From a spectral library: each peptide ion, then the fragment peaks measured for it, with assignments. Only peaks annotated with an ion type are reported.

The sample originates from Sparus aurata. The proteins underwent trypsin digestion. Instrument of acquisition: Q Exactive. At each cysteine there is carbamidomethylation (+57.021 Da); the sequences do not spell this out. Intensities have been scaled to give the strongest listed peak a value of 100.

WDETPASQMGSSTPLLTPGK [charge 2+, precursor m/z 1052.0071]
147.112(19) <y1>
155.081(5) <int. PG>
159.091(29) <imm W>
169.096(8) <int. PA>
171.112(5) <int. TP-28>
187.106(5) <y2-17>
199.107(5) <int. TP>
204.133(22) <y2>
216.097(9) <int. SQ>
256.128(8) <int. PAS>
286.138(6) <int. STP>
301.185(100) <y3>
302.112(22) <b2>
346.122(6) <int. DET>
384.186(12) <int. PASQ>
384.222(8) <y4-18>
402.233(50) <y4>
425.273(7) <int. TPLL>
431.154(17) <b3>
515.227(6) <int. PASQM>
515.315(8) <y5>
532.200(7) <b4>
725.448(25) <y7>
777.901(8) <y16-17^2>
786.407(17) <y16^2>
915.388(7) <b8>
1000.568(8) <y10>
1057.590(23) <y11>
1171.589(7) <y12-17>
1188.625(18) <y12>
1299.654(11) <y13-17>
1316.683(8) <y13>
1403.719(8) <y14>
1554.793(8) <y16-17>
1571.805(34) <y16>
Probability correct: 99%

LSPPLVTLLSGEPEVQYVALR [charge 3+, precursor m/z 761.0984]
157.096(4) <int. SP-28>
171.112(4) <int. VA>
173.128(27) <a2>
175.118(21) <y1>
183.112(7) <b2-18>
183.148(7) <int. PL-28>
185.091(4) <int. SP>
187.070(8) <int. GE>
187.143(6) <int. TL-28>
197.127(4) <int. TL-18>
199.107(20) <int. EP-28>
199.179(4) <int. LL-28>
201.122(21) <b2>
211.143(7) <int. PL>
215.138(11) <int. TL>
227.101(44) <int. EP>
227.174(4) <int. LL>
228.133(9) <int. VQ>
229.117(4) <int. EV>
235.143(5) <int. YV-28>
240.133(4) <int. LSG-18>
258.143(4) <int. LSG>
263.138(5) <int. YV>
274.102(10) <int. SGE>
288.201(7) <y2>
298.174(4) <b3>
308.195(15) <int. PPL>
310.211(4) <int. PLV>
326.169(15) <int. PEV>
359.238(17) <y3>
387.185(5) <int. LSGE>
391.195(5) <int. VQY>
395.227(5) <b4>
407.263(27) <int. PPLV>
411.259(4) <int. PLVT>
454.228(9) <int. PEVQ>
458.306(20) <y4>
490.299(11) <b5-18>
508.311(15) <b5>
528.794(4) <y9-18^2>
537.798(46) <y9^2>
589.368(4) <b6-18>
607.378(13) <b6>
621.371(35) <y5>
690.415(7) <b7-18>
708.425(10) <b7>
732.400(7) <y6-17>
749.426(49) <y6>
803.499(10) <b8-18>
821.508(19) <b8>
848.494(43) <y7>
934.594(6) <b9>
977.537(16) <y8>
1041.088(4) <y19^2>
1057.566(4) <y9-17>
1074.589(100) <y9>
1203.629(4) <y10>
1207.688(5) <b12>
1260.653(14) <y11>
1347.685(14) <y12>
Probability correct: 99%

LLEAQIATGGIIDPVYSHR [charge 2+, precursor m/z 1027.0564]
199.180(12) <a2>
227.175(13) <b2>
243.133(8) <int. LE>
313.186(8) <int. AQI>
314.170(10) <int. LEA>
329.145(6) <int. EAQ>
356.217(10) <b3>
399.208(10) <y3>
427.254(7) <b4>
442.229(6) <int. LEAQ>
555.313(17) <b5>
758.392(100) <y6>
873.421(13) <y7>
986.507(15) <y8>
1213.624(32) <y11>
1314.679(28) <y12>
1385.706(41) <y13>
1498.796(18) <y14>
1626.853(8) <y15>
Probability correct: 99%